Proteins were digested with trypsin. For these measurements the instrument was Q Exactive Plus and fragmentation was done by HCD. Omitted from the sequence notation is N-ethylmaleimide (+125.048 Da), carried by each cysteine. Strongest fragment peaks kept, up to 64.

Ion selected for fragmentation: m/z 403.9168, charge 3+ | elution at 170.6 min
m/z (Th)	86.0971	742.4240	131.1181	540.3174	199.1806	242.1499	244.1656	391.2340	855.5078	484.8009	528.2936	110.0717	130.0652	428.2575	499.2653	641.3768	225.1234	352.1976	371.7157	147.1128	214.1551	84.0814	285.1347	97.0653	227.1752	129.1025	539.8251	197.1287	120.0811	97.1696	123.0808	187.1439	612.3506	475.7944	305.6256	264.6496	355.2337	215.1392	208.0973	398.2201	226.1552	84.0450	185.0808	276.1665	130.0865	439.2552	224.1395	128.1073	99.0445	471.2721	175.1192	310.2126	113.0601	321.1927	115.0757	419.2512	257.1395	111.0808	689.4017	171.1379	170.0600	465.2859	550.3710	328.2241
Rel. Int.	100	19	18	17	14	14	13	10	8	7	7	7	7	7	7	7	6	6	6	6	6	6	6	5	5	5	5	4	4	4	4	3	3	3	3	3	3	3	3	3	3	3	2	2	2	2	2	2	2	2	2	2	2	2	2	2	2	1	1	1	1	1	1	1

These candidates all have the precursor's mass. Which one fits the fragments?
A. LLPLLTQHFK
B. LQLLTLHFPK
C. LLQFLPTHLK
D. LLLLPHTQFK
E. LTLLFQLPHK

The answer is LQLLTLHFPK, option B.

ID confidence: 99%
Marked peaks: Imm-L/I 86.0971; y6 742.4240; y9-NH3++ 540.3174; int(LL-CO) 199.1806; b2 242.1499; y2 244.1656; y3 391.2340; y7 855.5078; y8++ 484.8009; y4 528.2936; Imm-H 110.0717; y7++ 428.2575; int(TLHF) 499.2653; y5 641.3768; b2-NH3 225.1234; int(TLH) 352.1976; y6++ 371.7157; y1 147.1128; a2 214.1551; Imm-K-NH3 84.0814; int(HF) 285.1347; int(LL) 227.1752; y1-H2O 129.1025; y9-H2O++ 539.8251; int(LT-H2O) 197.1287; Imm-F 120.0811; int(LT-CO) 187.1439; y8-H2O++ 475.7944; y4++ 264.6496; b3 355.2337; int(LT) 215.1392; int(LHF) 398.2201; y2-H2O 226.1552; Imm-Q-NH3 84.0450; y1-NH3 130.0865; b2-H2O 224.1395; int(LLT-H2O) 310.2126; y5++ 321.1927; y7-H2O++ 419.2512; int(HF-CO) 257.1395; int(LLT) 328.2241